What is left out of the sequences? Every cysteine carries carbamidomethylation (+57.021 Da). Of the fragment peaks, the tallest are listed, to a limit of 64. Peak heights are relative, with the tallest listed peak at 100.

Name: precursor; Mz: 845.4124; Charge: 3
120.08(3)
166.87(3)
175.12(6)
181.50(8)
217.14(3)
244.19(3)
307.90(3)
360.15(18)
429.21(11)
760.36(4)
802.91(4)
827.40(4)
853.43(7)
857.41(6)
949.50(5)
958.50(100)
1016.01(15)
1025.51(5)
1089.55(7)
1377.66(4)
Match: SGDPFDPLTARPPSAPAPPSSANER, probability 90%
Formula: C109H168N32O38
Theoretical neutral mass: 2533.2197 Da
Precursor error: -1.7 ppm
Matched intensity: 89%
Bond coverage: 10 of 24
Protein: ATPase, AFG1 family protein (TGME49_217020, A0A125YK82)
Position in protein: 178-202
Taxon: Toxoplasma gondii
Ions assigned: 120.08 imm(F), 175.12 y(1), 360.15 int. DPF, 429.21 y(8)++, 760.36 y(7), 802.91 y(16)++, 853.43 y(17)++, 857.41 y(8), 949.50 y(19)-H2O++, 958.50 y(19)++, 1016.01 y(20)++, 1025.51 y(10), 1089.55 y(21)++, 1377.66 y(14)

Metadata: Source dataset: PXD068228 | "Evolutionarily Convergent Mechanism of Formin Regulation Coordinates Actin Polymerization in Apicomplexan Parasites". The sample was obtained from Toxoplasma gondii ME49. Conditions of this sample: strain: ME49; extract: in-gel tryptic digest. Peptides were generated by digestion with trypsin. The instrument used was Orbitrap Eclipse.